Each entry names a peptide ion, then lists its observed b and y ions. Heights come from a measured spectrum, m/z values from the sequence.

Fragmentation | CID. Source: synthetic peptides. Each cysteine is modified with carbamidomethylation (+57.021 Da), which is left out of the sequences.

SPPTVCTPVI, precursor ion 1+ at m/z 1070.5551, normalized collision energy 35
BEGIN PEAKS
1. 328.223	5 "y3"
2. 429.271	7 "y4"
3. 482.261	19 "b5"
4. 589.301	20 "y5"
5. 642.292	18 "b6"
6. 688.370	1 "y6"
7. 743.339	100 "b7"
8. 789.417	2 "y7"
9. 840.392	3 "b8"
10. 886.470	28 "y8"
11. 939.460	80 "b9"
12. 983.523	10 "y9"
END PEAKS

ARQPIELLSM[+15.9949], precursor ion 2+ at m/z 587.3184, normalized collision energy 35
BEGIN PEAKS
1. 166.053	2 "y1"
2. 228.146	3 "b2"
3. 253.085	52 "y2"
4. 348.195	4 "b6 2+"
5. 356.204	8 "b3"
6. 366.169	23 "y3"
7. 404.737	2 "b7 2+"
8. 461.279	10 "b8 2+"
9. 479.253	19 "y4"
10. 504.795	8 "b9 2+"
11. 566.341	27 "b5"
12. 608.296	14 "y5"
13. 695.383	23 "b6"
14. 808.468	39 "b7"
15. 818.433	8 "y7"
16. 921.552	100 "b8"
17. 946.491	5 "y8"
18. 1008.584	29 "b9"
END PEAKS

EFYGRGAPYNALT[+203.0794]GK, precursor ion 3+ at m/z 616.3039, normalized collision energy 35
BEGIN PEAKS
1. 204.134	6 "y2"
2. 533.774	1 "y8 2+"
3. 597.804	2 "y10 2+"
4. 785.897	2 "y13 2+"
5. 822.389	100 "b13 2+"
END PEAKS

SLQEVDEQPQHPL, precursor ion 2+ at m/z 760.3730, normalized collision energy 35
BEGIN PEAKS
1. 229.155	5 "y2"
2. 329.182	2 "b3"
3. 360.195	1 "y6 2+"
4. 366.214	7 "y3"
5. 458.225	7 "b4"
6. 482.230	2 "y8 2+"
7. 494.272	4 "y4"
8. 531.764	7 "y9 2+"
9. 557.293	11 "b5"
10. 591.325	100 "y5"
11. 596.286	4 "y10 2+"
12. 646.299	9 "b11 2+"
13. 660.315	12 "y11 2+"
14. 672.320	10 "b6"
15. 694.826	56 "b12 2+"
16. 716.857	26 "y12 2+"
17. 719.383	11 "y6"
18. 801.362	18 "b7"
19. 848.426	10 "y7"
20. 929.421	60 "b8"
21. 963.453	24 "y8"
22. 1026.474	2 "b9"
23. 1062.521	9 "y9"
24. 1154.532	6 "b10"
25. 1191.564	6 "y10"
26. 1291.591	7 "b11"
END PEAKS

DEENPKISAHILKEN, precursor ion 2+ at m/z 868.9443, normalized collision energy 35
BEGIN PEAKS
1. 374.119	6 "b3"
2. 390.198	17 "y3"
3. 488.162	8 "b4"
4. 492.735	1 "b9 2+"
5. 503.282	21 "y4"
6. 561.265	25 "b10 2+"
7. 576.840	3 "y10 2+"
8. 616.366	21 "y5"
9. 617.807	39 "b11 2+"
10. 625.367	19 "y11 2+"
11. 674.349	26 "b12 2+"
12. 682.388	19 "y12 2+"
13. 713.310	6 "b6"
14. 738.396	64 "b13 2+"
15. 746.910	31 "y13 2+"
16. 753.425	24 "y6"
17. 802.918	100 "b14 2+"
18. 811.431	69 "y14 2+"
19. 824.462	18 "y7"
20. 826.394	25 "b7"
21. 911.495	28 "y8"
22. 913.426	6 "b8"
23. 984.463	10 "b9"
24. 1024.579	15 "y9"
25. 1121.522	22 "b10"
26. 1152.674	4 "y10"
27. 1234.606	49 "b11"
28. 1249.726	29 "y11"
29. 1347.690	36 "b12"
30. 1363.769	3 "y12"
31. 1475.785	4 "b13"
END PEAKS

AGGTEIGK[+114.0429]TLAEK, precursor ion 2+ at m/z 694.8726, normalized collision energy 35
BEGIN PEAKS
1. 276.155	5 "y2"
2. 287.135	3 "b4"
3. 347.193	10 "y3"
4. 402.235	1 "y6 2+"
5. 414.714	1 "b8 2+"
6. 416.178	10 "b5"
7. 460.277	10 "y4"
8. 465.238	3 "b9 2+"
9. 487.287	3 "y8 2+"
10. 529.262	8 "b6"
11. 551.809	4 "y9 2+"
12. 561.324	25 "y5"
13. 586.283	5 "b7"
14. 602.333	10 "y10 2+"
15. 621.820	7 "b12 2+"
16. 630.843	19 "y11 2+"
17. 659.354	7 "y12 2+"
18. 803.462	17 "y6"
19. 828.421	12 "b8"
20. 860.484	100 "y7"
21. 929.469	5 "b9"
22. 973.568	32 "y8"
23. 1042.553	12 "b10"
24. 1102.610	9 "y9"
25. 1113.590	11 "b11"
26. 1242.632	12 "b12"
27. 1260.679	2 "y11"
END PEAKS

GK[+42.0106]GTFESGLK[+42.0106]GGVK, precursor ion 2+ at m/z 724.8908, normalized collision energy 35
BEGIN PEAKS
1. 228.134	14 "b2"
2. 246.181	2 "y2"
3. 285.156	9 "b3"
4. 303.203	5 "y3"
5. 350.721	2 "y7 2+"
6. 360.224	39 "y4"
7. 375.177	2 "b7 2+"
8. 386.203	10 "b4"
9. 530.330	34 "y5"
10. 532.293	2 "y10 2+"
11. 533.272	9 "b5"
12. 602.304	10 "b12 2+"
13. 611.327	5 "y12 2+"
14. 643.414	11 "y6"
15. 651.838	4 "b13 2+"
16. 662.314	11 "b6"
17. 696.380	7 "y13 2+"
18. 700.435	47 "y7"
19. 749.346	5 "b7"
20. 787.467	92 "y8"
21. 806.368	2 "b8"
22. 916.510	73 "y9"
23. 919.452	10 "b9"
24. 1063.578	70 "y10"
25. 1089.557	24 "b10"
26. 1146.579	6 "b11"
27. 1164.626	23 "y11"
28. 1203.600	19 "b12"
29. 1221.647	100 "y12"
30. 1302.669	19 "b13"
END PEAKS

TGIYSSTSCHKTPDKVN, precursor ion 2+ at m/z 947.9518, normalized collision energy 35
BEGIN PEAKS
1. 360.224	7 "y3"
2. 522.256	2 "b5"
3. 572.304	31 "y5"
4. 662.304	4 "b12 2+"
5. 673.352	20 "y6"
6. 687.328	7 "y12 2+"
7. 730.844	11 "y13 2+"
8. 768.343	20 "b14 2+"
9. 801.446	11 "y7"
10. 812.375	15 "y14 2+"
11. 832.391	64 "b15 2+"
12. 868.917	9 "y15 2+"
13. 881.925	100 "b16 2+"
14. 1094.457	13 "b10"
15. 1098.536	9 "y9"
16. 1185.568	15 "y10"
17. 1222.552	40 "b11"
18. 1286.616	2 "y11"
19. 1323.600	33 "b12"
20. 1373.648	4 "y12"
21. 1460.680	7 "y13"
22. 1535.679	18 "b14"
END PEAKS

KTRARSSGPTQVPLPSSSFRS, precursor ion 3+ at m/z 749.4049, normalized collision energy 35
BEGIN PEAKS
1. 307.198	2 "b5 2+"
2. 384.188	4 "y7 2+"
3. 386.251	2 "b3"
4. 409.219	2 "y3"
5. 422.741	2 "b8 2+"
6. 471.267	1 "b9 2+"
7. 489.256	2 "y9 2+"
8. 496.251	3 "y4"
9. 521.791	7 "b10 2+"
10. 538.790	2 "y10 2+"
11. 583.283	4 "y5"
12. 585.821	32 "b11 2+"
13. 602.820	2 "y11 2+"
14. 613.389	11 "b5"
15. 635.355	19 "b12 2+"
16. 653.344	4 "y12 2+"
17. 670.315	7 "y6"
18. 683.881	8 "b13 2+"
19. 700.421	7 "b6"
20. 701.870	4 "y13 2+"
21. 730.381	1 "y14 2+"
22. 740.423	35 "b14 2+"
23. 767.368	38 "y7"
24. 788.950	1 "b15 2+"
25. 817.413	1 "y16 2+"
26. 832.466	2 "b16 2+"
27. 844.475	2 "b8"
28. 875.982	2 "b17 2+"
29. 880.452	6 "y8"
30. 895.463	3 "y17 2+"
31. 919.498	4 "b18 2+"
32. 930.982	12 "y18 2+"
33. 941.528	1 "b9"
34. 977.505	100 "y9"
35. 993.032	5 "b19 2+"
36. 1009.032	3 "y19 2+"
37. 1042.575	2 "b10"
38. 1059.556	3 "y20 2+"
39. 1076.573	9 "y10"
40. 1170.634	1 "b11"
41. 1204.632	2 "y11"
42. 1269.702	2 "b12"
43. 1402.733	1 "y13"
44. 1459.754	2 "y14"
END PEAKS

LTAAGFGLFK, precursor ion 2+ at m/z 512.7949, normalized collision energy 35
BEGIN PEAKS
1. 147.113	3 "y1"
2. 215.139	21 "b2"
3. 286.176	3 "b3"
4. 294.181	5 "y2"
5. 357.213	13 "b4"
6. 405.729	9 "y8 2+"
7. 407.265	2 "y3"
8. 414.235	3 "b5"
9. 456.253	7 "y9 2+"
10. 464.287	9 "y4"
11. 561.303	2 "b6"
12. 611.355	8 "y5"
13. 618.325	1 "b7"
14. 668.377	43 "y6"
15. 731.409	2 "b8"
16. 739.414	27 "y7"
17. 810.451	100 "y8"
18. 878.477	55 "b9"
19. 911.499	10 "y9"
END PEAKS

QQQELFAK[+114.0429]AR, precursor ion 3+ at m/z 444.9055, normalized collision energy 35
BEGIN PEAKS
1. 175.119	11 "y1"
2. 244.651	25 "y3 2+"
3. 246.156	36 "y2"
4. 257.124	4 "b2"
5. 280.169	93 "y4 2+"
6. 353.703	100 "y5 2+"
7. 385.183	10 "b3"
8. 410.245	42 "y6 2+"
9. 474.767	15 "y7 2+"
10. 488.294	64 "y3"
11. 514.226	28 "b4"
12. 538.796	31 "y8 2+"
13. 544.280	3 "b8 2+"
14. 559.331	95 "y4"
15. 579.799	2 "b9 2+"
16. 627.310	55 "b5"
17. 706.399	36 "y5"
18. 774.378	13 "b6"
19. 845.415	4 "b7"
END PEAKS

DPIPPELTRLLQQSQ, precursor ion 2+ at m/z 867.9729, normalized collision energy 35
BEGIN PEAKS
1. 326.171	2 "b3"
2. 490.226	1 "y4"
3. 705.391	100 "y12 2+"
4. 751.422	5 "b13 2+"
5. 762.403	6 "b7"
6. 794.938	7 "b14 2+"
7. 973.543	2 "y8"
8. 1086.627	1 "y9"
9. 1132.636	1 "b10"
10. 1245.720	5 "b11"
11. 1312.722	3 "y11"
12. 1373.779	4 "b12"
13. 1409.775	12 "y12"
14. 1501.837	1 "b13"
END PEAKS

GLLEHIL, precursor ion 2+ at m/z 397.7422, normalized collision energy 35
BEGIN PEAKS
1. 132.102	3 "y1"
2. 171.113	31 "b2"
3. 245.186	1 "y2"
4. 275.653	4 "b5 2+"
5. 284.197	19 "b3"
6. 312.689	24 "y5 2+"
7. 369.231	3 "y6 2+"
8. 382.245	8 "y3"
9. 413.239	3 "b4"
10. 511.287	31 "y4"
11. 550.298	1 "b5"
12. 624.372	100 "y5"
13. 663.382	15 "b6"
END PEAKS

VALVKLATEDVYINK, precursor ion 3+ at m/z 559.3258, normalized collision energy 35
BEGIN PEAKS
1. 171.113	5 "b2"
2. 261.156	1 "y2"
3. 284.197	4 "b3"
4. 374.240	4 "y3"
5. 383.265	3 "b4"
6. 463.289	1 "b9 2+"
7. 491.248	3 "y8 2+"
8. 511.360	2 "b5"
9. 520.803	5 "b10 2+"
10. 526.767	2 "y9 2+"
11. 537.303	15 "y4"
12. 570.337	2 "b11 2+"
13. 636.372	3 "y5"
14. 647.356	9 "y11 2+"
15. 651.869	2 "b12 2+"
16. 695.481	4 "b7"
17. 696.890	24 "y12 2+"
18. 708.411	1 "b13 2+"
19. 751.398	6 "y6"
20. 753.432	100 "y13 2+"
21. 788.951	17 "y14 2+"
22. 796.529	1 "b8"
23. 880.441	1 "y7"
24. 1040.599	3 "b10"
25. 1139.667	1 "b11"
END PEAKS